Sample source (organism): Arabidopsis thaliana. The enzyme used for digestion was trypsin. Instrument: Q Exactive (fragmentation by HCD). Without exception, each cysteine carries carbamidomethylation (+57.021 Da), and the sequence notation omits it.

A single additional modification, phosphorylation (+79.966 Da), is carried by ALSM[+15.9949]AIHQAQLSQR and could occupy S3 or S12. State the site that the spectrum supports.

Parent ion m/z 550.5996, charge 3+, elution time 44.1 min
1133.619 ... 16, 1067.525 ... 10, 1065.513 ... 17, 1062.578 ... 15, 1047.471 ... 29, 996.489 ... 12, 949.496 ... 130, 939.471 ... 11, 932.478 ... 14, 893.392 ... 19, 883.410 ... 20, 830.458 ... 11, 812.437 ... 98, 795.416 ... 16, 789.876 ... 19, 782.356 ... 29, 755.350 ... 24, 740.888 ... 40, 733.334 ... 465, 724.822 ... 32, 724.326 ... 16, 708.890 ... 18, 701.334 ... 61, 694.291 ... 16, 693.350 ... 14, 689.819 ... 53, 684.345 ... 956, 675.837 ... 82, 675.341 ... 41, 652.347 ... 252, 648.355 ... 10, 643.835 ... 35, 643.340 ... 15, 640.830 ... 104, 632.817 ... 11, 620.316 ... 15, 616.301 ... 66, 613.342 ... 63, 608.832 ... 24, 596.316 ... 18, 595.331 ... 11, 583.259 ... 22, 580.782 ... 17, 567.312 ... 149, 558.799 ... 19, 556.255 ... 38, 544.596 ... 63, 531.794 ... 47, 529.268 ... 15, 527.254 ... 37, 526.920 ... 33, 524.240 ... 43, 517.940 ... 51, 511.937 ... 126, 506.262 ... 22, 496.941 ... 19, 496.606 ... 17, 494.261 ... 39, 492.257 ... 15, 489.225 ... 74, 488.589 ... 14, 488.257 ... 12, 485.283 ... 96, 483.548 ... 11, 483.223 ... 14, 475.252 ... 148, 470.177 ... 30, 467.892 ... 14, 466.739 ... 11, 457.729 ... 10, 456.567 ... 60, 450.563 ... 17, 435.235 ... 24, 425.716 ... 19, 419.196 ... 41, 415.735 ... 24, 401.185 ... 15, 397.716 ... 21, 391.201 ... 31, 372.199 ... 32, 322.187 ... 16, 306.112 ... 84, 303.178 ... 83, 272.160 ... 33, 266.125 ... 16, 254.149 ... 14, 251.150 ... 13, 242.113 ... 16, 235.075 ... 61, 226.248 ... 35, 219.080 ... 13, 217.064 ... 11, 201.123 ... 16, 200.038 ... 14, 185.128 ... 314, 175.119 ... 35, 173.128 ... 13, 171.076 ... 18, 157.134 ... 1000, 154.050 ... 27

What is seen for y8²⁺ at 524.240, y10²⁺ at 616.301 and y11²⁺ at 689.819 fits S12 and does not fit S3. The modified site is S12, giving ALSM[+15.9949]AIHQAQLS[+79.9663]QR.

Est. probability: 99%
Marked peaks:
y1: 175.12
y2: 303.18
y3: 470.18
y4: 583.26
y6: 782.36
y8: 1047.47
y8²⁺: 524.24
y9²⁺: 580.78
y10²⁺: 616.30
y11²⁺: 689.82
y12²⁺: 733.33
y12³⁺: 489.23
y13²⁺: 789.88
y13³⁺: 526.92
b2: 185.13
b3: 272.16
b4: 419.20
b9: 939.47
b10: 1067.53
y3-H3PO4: 372.20
y4-H3PO4: 485.28
y5-H3PO4: 613.34
y5-NH3: 694.29
y7-H3PO4: 812.44
y7-NH3: 893.39
y8-H3PO4: 949.50
y8-H3PO4²⁺: 475.25
y9-H3PO4: 1062.58
y9-H3PO4²⁺: 531.79
y10-H3PO4: 1133.62
y10-H3PO4²⁺: 567.31
y11-H3PO4²⁺: 640.83
y12-H3PO4²⁺: 684.35
y12-CH4SO²⁺: 701.33
y12-H2O²⁺: 724.33
y12-NH3²⁺: 724.82
y13-H3PO4²⁺: 740.89
b3-H2O: 254.15
b4-H2O: 401.19
b8-H2O²⁺: 425.72
a2: 157.13
a4: 391.20
precursor-H3PO4³⁺: 517.94
precursor-CH4SO³⁺: 529.27
precursor-H2O³⁺: 544.60
internal LS-CO: 173.13
internal LS: 201.12
internal SM[+15.9949]-H2O: 217.06
internal M[+15.9949]A: 219.08
internal SM[+15.9949]: 235.08
internal IH: 251.15
internal HQ: 266.13
internal SM[+15.9949]A: 306.11
internal AIH: 322.19
y13³⁺ iso1: 527.25